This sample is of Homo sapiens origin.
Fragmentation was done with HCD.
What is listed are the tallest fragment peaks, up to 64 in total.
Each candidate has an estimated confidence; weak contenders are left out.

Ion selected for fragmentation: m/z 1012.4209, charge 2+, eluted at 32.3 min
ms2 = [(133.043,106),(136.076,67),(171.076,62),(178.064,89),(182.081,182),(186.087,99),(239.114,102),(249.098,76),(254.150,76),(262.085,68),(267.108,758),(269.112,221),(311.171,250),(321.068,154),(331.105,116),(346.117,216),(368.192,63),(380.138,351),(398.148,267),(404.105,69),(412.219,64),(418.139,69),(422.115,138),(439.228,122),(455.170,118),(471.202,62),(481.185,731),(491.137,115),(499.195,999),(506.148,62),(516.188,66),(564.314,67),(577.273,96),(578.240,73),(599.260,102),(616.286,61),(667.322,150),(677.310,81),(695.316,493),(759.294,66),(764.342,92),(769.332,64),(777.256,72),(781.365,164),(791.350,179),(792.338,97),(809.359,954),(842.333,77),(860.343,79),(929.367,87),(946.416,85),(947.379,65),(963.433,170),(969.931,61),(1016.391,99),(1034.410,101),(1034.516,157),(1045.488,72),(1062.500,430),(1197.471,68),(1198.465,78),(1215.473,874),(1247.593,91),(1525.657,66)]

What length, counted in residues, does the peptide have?
Length: 18 residues.

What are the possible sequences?
HEMTPVNPGVGQC[Carbamidomethyl]C[Carbamidomethyl]TSSY (99%)

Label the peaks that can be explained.
y1: 182.08
y2: 269.11
y6: 777.26
y11: 1215.47
b2: 267.11
b3: 398.15
b4: 499.20
b6: 695.32
b7: 809.36
b9: 963.43
b10: 1062.50
y11-H2O: 1197.47
b2-H2O: 249.10
b3-H2O: 380.14
b4-H2O: 481.19
b5-H2O: 578.24
b6-H2O: 677.31
b7-H2O: 791.35
b7-NH3: 792.34
a2: 239.11
a4: 471.20
a6: 667.32
a7: 781.37
internal GQ: 186.09
internal PGV: 254.15
internal C[Carbamidomethyl]T: 262.09
internal PVN: 311.17
internal C[Carbamidomethyl]C[Carbamidomethyl]: 321.07
internal GQC[Carbamidomethyl]: 346.12
internal VNPG: 368.19
internal C[Carbamidomethyl]C[Carbamidomethyl]T-H2O: 404.11
internal TPVN: 412.22
internal C[Carbamidomethyl]C[Carbamidomethyl]T: 422.12
internal PGVGQ: 439.23
internal GQC[Carbamidomethyl]C[Carbamidomethyl]: 506.15
internal PVNPGV: 564.31
internal PGVGQC[Carbamidomethyl]: 599.26
immonium C(cam): 133.04
immonium Y: 136.08
y11-H2O isotope: 1198.47